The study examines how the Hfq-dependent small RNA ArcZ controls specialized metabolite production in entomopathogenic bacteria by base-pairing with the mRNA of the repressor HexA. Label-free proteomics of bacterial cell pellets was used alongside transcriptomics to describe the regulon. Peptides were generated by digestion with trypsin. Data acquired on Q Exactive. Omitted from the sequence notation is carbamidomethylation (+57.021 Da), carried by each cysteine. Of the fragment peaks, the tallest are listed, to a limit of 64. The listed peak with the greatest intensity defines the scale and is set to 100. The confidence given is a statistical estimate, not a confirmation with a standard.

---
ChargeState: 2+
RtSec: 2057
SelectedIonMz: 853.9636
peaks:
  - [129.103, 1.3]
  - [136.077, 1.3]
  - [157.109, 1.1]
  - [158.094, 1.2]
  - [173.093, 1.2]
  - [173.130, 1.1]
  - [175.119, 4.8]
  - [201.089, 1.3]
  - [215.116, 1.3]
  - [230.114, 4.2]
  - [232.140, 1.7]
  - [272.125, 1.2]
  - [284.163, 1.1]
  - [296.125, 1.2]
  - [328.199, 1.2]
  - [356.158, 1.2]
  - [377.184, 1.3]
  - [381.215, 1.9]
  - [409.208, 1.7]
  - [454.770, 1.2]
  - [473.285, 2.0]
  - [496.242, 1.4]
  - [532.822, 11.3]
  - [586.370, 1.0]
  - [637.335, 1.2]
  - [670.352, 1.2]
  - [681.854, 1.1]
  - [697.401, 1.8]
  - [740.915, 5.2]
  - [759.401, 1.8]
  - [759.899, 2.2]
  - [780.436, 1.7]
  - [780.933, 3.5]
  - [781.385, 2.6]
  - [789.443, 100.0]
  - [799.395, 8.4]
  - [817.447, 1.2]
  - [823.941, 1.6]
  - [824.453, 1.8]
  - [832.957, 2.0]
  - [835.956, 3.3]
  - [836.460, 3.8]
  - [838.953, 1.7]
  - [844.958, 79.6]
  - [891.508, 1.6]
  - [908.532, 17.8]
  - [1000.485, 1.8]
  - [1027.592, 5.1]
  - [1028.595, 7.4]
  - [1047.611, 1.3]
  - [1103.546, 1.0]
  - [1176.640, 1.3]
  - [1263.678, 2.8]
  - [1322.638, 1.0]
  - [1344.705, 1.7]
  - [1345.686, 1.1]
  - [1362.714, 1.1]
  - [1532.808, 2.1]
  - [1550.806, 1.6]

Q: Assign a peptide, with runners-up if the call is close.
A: EPSLSERPPQIGAIGR, 99%

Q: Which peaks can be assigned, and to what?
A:
175.119,y1
232.140,y2
473.285,y5
586.370,y6
908.532,y9
454.770,y9++
532.822,y10++
697.401,y13++
740.915,y14++
789.443,y15++
799.395,b7
1362.714,b13
681.854,b13++
1532.808,b15
157.109,y1-H2O
158.094,y1-NH3
215.116,y2-NH3
328.199,y3-NH3
891.508,y9-NH3
1047.611,y10-NH3
1176.640,y11-NH3
1263.678,y12-NH3
780.436,y15-H2O++
780.933,y15-NH3++
296.125,b3-H2O
409.208,b4-H2O
496.242,b5-H2O
781.385,b7-H2O
1103.546,b10-H2O
637.335,b12-H2O++
1344.705,b13-H2O
1345.686,b13-NH3
844.958,parent-H2O++
670.352,int PSLSER

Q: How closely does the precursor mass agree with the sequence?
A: The deviation from the calculated m/z of 853.9628 is +0.9 ppm.

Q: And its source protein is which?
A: Phospholipase (GPY51_04505, A0A6L9JGH1), residues 474 to 489.

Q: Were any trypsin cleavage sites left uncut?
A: Count: 0.

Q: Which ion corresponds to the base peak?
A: Assignment for m/z 789.443: y15++, i.e. the last 15 residues (PSLSERPPQIGAIGR), charge 2+.